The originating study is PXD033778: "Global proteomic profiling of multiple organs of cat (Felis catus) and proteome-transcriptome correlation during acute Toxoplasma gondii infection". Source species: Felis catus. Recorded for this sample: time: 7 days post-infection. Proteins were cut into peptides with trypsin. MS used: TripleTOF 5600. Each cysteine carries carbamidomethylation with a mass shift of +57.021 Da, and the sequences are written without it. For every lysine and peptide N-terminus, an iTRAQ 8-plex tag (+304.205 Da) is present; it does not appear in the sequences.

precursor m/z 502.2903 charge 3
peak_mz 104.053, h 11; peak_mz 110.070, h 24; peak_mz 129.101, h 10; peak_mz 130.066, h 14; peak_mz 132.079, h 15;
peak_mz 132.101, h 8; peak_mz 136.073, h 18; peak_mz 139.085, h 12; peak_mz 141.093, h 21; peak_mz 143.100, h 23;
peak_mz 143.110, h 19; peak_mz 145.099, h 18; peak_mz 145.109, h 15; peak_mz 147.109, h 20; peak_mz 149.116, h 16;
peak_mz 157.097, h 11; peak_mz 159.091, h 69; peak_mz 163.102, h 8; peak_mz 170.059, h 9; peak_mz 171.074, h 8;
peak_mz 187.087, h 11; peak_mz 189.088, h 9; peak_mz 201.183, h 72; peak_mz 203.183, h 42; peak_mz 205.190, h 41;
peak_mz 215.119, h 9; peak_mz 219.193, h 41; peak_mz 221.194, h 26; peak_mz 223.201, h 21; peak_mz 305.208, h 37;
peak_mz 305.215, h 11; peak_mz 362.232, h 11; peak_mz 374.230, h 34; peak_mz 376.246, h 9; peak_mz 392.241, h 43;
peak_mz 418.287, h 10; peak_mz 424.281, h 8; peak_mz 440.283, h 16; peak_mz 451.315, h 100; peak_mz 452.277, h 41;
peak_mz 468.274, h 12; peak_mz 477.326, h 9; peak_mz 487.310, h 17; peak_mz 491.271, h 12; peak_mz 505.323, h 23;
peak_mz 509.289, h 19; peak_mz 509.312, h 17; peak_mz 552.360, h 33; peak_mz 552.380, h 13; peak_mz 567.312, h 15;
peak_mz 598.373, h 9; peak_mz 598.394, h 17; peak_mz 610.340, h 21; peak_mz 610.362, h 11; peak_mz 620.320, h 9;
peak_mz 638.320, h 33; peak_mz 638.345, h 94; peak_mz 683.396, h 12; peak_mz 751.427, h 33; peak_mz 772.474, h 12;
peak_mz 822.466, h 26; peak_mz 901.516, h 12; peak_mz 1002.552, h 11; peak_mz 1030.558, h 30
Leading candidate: FGELAMTK
Conf.: 0.99
Also possible: none found
Modified residues: only the fixed ones | Monoisotopic mass: 1503.8581 Da | Precursor error: -6.0 ppm | Matched intensity: 27% | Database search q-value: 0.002 | From protein: enoyl-CoA hydratase (HADHA, A0ABI7XMS2) | Stretches of unproven order: none
Annotation:
Imm-M 104.053
a1 424.281
y1 451.315
b1 452.277
b2 509.312
y2 552.360
a3 610.340
b3 638.345
y3 683.396
b4 751.427
b5 822.466